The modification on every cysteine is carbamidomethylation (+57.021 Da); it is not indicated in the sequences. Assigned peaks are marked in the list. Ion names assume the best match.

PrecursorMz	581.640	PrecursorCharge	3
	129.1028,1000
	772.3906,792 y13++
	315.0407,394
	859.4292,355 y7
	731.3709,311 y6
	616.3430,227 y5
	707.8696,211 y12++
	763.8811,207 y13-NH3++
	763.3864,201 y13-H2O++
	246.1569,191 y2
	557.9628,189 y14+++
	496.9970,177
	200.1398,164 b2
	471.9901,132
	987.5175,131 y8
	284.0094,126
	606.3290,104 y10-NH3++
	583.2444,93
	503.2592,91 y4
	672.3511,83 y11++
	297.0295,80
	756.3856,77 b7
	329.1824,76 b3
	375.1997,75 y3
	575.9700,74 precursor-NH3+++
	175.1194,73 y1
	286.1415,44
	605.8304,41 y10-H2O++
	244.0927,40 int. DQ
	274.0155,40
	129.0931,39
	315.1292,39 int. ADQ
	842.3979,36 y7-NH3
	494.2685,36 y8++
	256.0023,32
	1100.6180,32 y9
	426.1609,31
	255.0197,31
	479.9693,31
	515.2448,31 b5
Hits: {"AKEADQLKQDLQEAR": "99%"}
Theoretical neutral mass: 1741.8959 Da
Protein: Merlin (NF2, P35240)
Taxon: Homo sapiens
Precursor neutral mass: 1741.898 Da

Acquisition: The material is from Homo sapiens. Protease: trypsin. The technique used to fragment the peptides was HCD.